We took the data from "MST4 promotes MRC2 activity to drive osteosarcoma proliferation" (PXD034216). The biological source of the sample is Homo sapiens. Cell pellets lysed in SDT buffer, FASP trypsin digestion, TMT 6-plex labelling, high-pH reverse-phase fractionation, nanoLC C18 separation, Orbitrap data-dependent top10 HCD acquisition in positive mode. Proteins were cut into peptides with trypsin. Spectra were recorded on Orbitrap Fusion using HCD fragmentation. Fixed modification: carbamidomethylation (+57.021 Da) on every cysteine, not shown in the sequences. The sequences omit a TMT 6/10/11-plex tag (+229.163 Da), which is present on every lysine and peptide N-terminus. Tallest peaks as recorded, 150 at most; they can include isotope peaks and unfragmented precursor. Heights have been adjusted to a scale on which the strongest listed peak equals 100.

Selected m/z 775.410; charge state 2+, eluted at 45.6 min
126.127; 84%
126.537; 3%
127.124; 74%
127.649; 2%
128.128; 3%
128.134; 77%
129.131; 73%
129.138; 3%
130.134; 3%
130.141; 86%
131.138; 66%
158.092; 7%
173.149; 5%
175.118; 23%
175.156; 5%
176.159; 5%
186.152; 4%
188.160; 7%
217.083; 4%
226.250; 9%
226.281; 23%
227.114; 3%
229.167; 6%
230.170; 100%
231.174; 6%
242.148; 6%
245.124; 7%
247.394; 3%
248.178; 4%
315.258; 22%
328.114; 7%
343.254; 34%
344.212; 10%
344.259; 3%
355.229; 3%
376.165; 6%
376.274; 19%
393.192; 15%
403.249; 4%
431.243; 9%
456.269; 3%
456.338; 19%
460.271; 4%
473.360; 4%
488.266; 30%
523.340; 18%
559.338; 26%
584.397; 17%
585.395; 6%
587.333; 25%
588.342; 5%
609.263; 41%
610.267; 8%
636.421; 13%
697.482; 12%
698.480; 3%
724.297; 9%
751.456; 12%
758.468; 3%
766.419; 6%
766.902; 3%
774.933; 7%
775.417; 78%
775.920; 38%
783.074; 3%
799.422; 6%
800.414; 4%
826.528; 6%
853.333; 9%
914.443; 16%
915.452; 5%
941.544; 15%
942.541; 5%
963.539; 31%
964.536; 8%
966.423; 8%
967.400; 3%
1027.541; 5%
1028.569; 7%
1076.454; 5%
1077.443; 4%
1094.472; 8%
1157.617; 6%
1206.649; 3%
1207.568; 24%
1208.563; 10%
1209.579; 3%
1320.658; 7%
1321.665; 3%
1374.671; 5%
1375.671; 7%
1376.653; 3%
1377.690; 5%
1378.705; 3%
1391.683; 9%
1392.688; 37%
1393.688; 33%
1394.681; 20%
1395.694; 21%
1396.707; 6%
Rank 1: ILQIEDSEMSR (confident, 99%)
Modifications: only the fixed ones; Elemental formula: C62[13C]4H113N16[15N]O23S; Monoisotopic mass: 1548.8020 Da; Matched intensity: 58%; Cleavages seen: 9 of 10; Organism: Homo sapiens; Precursor neutral mass: 1548.805 Da; Residues whose order the peaks leave open: M9-S10
Labelled peaks:
reporter ion	126.127
reporter ion	127.124
reporter ion	128.128
reporter ion	128.134
reporter ion	129.131
reporter ion	129.138
reporter ion	130.134
reporter ion	130.141
reporter ion	131.138
y(1)-NH3	158.092
y(1)	175.118
tag ion	230.170
tag ion 13C	231.174
y(2)-NH3	245.124
a(1)	315.258
b(1)	343.254
b(1) 13C	344.259
y(3)-NH3	376.165
y(3)	393.192
b(2)	456.338
b(3)	584.397
y(5)	609.263
y(5) 13C	610.267
b(4)	697.482
b(4) 13C	698.480
y(6)	724.297
parent-NH3²⁺	766.902
b(5)	826.528
y(7)	853.333
b(6)	941.544
b(6) 13C	942.541
y(8)	966.423
b(7)	1028.569
y(9)-H2O	1076.454
y(9)-NH3	1077.443
y(9)	1094.472
b(8)	1157.617
y(10)	1207.568
y(10) 13C	1208.563
b(10)	1375.671